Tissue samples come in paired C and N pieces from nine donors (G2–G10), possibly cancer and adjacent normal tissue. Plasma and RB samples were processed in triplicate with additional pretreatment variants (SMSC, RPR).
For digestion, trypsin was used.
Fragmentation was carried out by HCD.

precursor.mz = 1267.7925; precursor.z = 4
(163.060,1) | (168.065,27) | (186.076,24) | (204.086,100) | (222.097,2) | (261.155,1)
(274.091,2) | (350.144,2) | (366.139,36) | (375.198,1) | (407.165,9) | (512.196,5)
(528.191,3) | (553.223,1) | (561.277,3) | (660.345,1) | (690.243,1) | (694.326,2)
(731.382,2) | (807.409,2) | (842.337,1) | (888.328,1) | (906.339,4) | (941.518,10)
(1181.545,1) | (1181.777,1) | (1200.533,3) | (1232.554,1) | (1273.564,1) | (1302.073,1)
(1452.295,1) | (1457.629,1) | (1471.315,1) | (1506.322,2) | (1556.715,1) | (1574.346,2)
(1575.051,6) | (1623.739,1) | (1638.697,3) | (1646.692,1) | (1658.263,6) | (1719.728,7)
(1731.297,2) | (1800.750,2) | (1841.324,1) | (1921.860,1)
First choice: unidentified
Neutral mass: 5067.141 Da